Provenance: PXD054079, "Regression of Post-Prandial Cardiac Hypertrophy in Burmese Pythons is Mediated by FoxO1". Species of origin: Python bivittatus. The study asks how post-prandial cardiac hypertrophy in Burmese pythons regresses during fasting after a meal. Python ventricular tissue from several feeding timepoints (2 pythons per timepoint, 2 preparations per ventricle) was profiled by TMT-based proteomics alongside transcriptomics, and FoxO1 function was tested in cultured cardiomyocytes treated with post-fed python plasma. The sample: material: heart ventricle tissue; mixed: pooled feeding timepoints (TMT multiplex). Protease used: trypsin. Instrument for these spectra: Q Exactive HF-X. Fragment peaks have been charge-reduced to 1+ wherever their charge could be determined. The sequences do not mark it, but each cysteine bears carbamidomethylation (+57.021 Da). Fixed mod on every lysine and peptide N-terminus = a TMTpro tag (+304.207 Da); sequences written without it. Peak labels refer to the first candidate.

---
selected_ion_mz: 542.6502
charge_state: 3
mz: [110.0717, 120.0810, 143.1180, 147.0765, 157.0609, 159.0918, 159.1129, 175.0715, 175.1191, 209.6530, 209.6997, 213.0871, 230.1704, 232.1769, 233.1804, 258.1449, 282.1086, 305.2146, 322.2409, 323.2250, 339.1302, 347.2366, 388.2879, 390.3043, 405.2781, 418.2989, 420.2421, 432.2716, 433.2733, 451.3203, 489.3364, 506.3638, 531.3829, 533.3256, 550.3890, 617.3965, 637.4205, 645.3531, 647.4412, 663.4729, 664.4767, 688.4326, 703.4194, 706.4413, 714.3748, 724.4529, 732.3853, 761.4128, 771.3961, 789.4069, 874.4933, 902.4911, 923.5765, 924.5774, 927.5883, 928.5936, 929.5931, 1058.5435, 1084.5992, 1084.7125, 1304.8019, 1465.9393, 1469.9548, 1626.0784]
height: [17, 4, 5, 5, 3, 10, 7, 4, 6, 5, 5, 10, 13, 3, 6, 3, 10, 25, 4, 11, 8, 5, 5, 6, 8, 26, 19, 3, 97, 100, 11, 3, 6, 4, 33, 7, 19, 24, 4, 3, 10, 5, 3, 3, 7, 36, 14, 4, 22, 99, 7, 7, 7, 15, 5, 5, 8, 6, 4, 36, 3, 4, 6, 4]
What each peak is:
mz,ion
451.3203,y1
550.3890,y2
637.4205,y3
724.4529,y4
433.2733,b1
645.3531,b3
732.3853,b4
789.4069,b5
902.4911,b6
706.4413,y4-H2O
714.3748,b4-H2O
771.3961,b5-H2O
1058.5435,b8-H2O
405.2781,a1
761.4128,a5
874.4933,a6
147.0765,int(SS-CO)
157.0609,int(SS-H2O)
175.0715,int(SS)
213.0871,int(PD)
258.1449,int(SGI)
305.2146,whole tag
Leading candidate: QPDSGISSVK
ID confidence: 0.99
Chemical formula: C58[13C]14H122N14[15N]4O23 | Monoisotopic mass: 1624.9281 Da | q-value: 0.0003 | Organism: Python bivittatus | Precursor neutral mass: 1624.929 Da | Order not fixed by the main ion series: P2-D3